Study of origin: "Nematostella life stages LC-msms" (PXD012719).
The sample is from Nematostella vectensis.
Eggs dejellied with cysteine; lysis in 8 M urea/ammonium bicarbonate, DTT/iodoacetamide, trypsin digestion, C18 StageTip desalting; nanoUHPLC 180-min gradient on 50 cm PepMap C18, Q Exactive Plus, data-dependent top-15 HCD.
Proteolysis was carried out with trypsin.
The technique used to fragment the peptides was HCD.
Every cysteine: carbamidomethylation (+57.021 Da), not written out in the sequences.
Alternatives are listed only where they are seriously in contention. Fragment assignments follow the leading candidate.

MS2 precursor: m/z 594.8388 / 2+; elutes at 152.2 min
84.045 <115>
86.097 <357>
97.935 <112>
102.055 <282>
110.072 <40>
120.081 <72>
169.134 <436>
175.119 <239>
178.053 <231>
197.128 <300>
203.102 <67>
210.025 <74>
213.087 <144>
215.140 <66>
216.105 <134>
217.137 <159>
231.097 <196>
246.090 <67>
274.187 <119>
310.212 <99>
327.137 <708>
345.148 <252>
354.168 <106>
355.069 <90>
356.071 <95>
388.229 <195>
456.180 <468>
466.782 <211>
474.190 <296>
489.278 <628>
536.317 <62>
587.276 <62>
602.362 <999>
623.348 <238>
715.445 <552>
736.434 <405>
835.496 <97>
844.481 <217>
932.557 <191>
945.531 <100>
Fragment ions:
  84.05 imm. E-H2O
  86.10 imm. L/I
  102.06 imm. E
  120.08 imm. F
  175.12 y1
  310.21 internal-PVL
  354.17 b3
  466.78 y8 2+
  536.32 y4
  623.35 y5
  736.43 y6
  835.50 y7
  932.56 y8
Candidates, best first:
1. [Formyl]-EVPVLSTLFR | 85%
Mods: formylation on the N-terminus
Mass error: +6.7 ppm
Source protein: Vitellogenin (NEMVEDRAFT_v1g205229, A7S177)
Neutral mass: 1187.663 Da
Order taken from the database: E1-V2, T7-F9